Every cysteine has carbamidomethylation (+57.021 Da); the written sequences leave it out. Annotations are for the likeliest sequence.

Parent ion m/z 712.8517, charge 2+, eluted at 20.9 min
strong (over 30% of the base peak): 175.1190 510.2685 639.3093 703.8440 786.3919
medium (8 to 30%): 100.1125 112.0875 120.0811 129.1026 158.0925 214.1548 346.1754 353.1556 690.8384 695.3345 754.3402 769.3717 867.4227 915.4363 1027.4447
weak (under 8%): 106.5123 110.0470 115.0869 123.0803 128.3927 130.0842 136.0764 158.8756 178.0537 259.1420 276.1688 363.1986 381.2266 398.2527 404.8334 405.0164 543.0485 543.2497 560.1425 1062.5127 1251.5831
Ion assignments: {"y1": 175.1190, "y2": 276.1688, "y3": 363.1986, "y4": 510.2685, "y5": 639.3093, "y6": 754.3402, "y7": 867.4227, "y8": 1027.4447, "b3": 398.2527, "b6": 786.3919, "b7": 915.4363, "b8": 1062.5127, "y1-17": 158.0925, "y2-17": 259.1420, "y3-17": 346.1754, "b3-17": 381.2266, "b6-17": 769.3717, "a2": 214.1548, "prec-18(2+)": 703.8440, "Imm-R-17": 112.0875, "Imm-F": 120.0811}
Plausible peptides:
- QLRCIDEFSTR	99%
Formula: C59H97N19O20S
Theoretical neutral mass: 1423.6878 Da
Explained intensity: 74%
Cleavages seen: 8 of 10
From protein: Outer dense fiber protein 1 (ODF1, Q14990)
Residues: 24-34
Measured neutral mass: 1423.689 Da
Order taken from the database: Q1-R3

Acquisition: Derived from Homo sapiens. Sample conditions: material: ejaculated spermatozoa. Digest: trypsin. Fragmentation type: HCD.